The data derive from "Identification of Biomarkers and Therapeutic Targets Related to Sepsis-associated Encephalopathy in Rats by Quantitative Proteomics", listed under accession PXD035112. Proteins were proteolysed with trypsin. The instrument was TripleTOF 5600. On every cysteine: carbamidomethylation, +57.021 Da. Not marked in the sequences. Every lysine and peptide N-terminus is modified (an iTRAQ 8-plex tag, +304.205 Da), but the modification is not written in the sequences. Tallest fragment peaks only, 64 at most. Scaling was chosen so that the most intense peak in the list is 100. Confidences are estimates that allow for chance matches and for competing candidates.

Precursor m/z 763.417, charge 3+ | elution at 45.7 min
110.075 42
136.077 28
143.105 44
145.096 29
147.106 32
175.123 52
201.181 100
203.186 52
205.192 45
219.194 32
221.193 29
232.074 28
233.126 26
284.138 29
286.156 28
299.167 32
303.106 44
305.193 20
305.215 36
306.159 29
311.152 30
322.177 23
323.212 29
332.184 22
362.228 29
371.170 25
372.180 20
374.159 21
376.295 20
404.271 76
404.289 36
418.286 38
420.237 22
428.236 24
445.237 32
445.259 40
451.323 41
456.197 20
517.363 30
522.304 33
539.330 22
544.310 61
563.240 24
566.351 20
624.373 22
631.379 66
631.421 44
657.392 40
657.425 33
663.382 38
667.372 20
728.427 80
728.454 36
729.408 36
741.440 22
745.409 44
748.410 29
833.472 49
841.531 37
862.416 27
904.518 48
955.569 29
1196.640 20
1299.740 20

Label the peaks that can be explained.
| m/z | ion |
|---|---|
| 544.310 | y5 |
| 833.472 | b5 |
| 904.518 | b6 |
| 745.409 | b4-NH3 |
| 657.392 | y6 |
| 445.259 | y4 |
| 841.531 | y8 |
| 728.454 | y7 |
| 517.363 | b2 |
| 955.569 | y9 |

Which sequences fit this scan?
VLNMAAENDANIAIVGNVR
Reliability: near certain, 99%

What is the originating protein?
Neurexin-1 (Nrxn1, Q63372), residues 1330 to 1348.